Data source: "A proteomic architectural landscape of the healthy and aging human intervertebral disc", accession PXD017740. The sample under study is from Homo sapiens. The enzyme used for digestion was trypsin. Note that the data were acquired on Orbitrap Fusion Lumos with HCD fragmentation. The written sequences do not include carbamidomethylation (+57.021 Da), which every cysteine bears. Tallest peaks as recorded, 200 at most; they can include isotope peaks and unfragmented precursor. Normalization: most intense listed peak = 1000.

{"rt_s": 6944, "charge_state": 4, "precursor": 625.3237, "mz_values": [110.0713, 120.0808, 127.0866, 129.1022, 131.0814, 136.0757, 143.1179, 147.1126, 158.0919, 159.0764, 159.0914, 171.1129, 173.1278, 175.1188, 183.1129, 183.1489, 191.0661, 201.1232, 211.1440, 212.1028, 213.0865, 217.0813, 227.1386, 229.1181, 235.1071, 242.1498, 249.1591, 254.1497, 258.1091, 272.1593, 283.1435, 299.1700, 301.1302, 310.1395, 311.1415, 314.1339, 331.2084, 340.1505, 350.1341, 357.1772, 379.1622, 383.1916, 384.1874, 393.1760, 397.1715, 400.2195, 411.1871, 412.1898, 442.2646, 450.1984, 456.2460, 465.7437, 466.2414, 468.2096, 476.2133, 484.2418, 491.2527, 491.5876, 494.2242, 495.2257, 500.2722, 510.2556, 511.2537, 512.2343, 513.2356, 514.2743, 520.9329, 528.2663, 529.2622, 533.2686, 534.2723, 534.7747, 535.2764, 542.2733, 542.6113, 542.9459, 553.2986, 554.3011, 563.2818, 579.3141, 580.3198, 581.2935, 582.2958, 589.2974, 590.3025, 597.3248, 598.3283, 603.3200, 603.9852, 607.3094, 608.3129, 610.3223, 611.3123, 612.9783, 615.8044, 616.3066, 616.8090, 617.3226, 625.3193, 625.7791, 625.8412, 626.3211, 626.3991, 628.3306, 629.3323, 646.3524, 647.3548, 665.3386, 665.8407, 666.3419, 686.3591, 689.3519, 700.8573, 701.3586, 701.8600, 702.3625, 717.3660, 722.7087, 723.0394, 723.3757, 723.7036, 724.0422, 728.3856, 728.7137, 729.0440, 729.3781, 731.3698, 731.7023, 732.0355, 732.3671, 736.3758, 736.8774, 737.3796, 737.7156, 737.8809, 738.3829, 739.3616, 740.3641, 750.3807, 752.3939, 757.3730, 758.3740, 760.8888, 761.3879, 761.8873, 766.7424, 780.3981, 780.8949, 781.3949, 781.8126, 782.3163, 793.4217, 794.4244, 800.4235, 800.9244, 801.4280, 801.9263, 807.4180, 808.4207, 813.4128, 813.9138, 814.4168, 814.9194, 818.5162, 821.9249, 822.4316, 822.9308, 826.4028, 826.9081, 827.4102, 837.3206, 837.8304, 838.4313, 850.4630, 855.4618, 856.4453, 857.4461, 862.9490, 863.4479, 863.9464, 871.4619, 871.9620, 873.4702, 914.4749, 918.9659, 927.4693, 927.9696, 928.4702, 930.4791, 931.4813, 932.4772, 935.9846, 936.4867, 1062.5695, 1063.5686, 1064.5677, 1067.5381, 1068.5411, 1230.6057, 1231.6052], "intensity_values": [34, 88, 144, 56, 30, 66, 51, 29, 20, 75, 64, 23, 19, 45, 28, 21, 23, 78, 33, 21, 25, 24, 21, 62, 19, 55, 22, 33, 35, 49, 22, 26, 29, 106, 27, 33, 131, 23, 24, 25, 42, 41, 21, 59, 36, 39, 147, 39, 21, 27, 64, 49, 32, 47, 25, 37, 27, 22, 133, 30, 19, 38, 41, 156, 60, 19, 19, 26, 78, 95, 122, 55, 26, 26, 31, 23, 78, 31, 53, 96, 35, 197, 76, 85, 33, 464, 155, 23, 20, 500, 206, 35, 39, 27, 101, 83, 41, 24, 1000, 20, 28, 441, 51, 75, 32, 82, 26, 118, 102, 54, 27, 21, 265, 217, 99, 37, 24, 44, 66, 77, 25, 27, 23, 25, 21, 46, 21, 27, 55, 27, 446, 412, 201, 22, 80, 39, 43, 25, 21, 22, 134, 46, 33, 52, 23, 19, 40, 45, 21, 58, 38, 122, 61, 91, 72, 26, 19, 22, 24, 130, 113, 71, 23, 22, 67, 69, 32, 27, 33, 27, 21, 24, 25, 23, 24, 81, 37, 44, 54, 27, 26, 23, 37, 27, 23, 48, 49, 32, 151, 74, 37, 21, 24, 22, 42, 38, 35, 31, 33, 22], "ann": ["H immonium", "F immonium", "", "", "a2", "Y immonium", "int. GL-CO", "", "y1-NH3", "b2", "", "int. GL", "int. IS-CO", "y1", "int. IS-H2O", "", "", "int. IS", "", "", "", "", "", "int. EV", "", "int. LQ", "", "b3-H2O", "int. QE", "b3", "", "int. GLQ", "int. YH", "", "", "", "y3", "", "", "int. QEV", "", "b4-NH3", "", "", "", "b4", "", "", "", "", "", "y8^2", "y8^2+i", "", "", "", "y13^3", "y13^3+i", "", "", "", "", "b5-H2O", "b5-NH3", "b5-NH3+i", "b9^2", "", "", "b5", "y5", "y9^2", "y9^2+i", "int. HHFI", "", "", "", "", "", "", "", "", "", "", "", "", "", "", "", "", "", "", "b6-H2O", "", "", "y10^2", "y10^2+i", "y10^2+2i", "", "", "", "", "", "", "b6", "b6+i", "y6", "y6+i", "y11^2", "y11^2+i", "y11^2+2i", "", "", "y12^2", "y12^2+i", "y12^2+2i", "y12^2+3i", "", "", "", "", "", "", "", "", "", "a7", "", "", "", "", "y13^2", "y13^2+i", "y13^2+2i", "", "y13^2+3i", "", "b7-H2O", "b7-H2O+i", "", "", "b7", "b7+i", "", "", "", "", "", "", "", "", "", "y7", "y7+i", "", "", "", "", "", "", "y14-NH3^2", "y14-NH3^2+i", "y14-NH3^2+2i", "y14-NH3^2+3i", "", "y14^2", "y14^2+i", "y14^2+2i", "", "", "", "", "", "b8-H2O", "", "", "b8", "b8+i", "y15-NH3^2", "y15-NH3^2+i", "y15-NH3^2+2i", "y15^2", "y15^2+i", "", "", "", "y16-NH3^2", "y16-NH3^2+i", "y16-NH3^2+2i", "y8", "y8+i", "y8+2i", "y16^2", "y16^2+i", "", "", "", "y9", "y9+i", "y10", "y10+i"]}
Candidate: TGLQEVEVK(carb)AAVYHHFISDGVR
Confidence: 0.90
Modifications: carbamylation on K9
Error: -2.3 ppm
Share of listed intensity explained: 47%
Bond coverage: 18 of 21
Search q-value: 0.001
Organism: Homo sapiens
Precursor neutral mass: 2497.266 Da
Residues the ladder does not order: T1-G2, S18-D19, G20-V21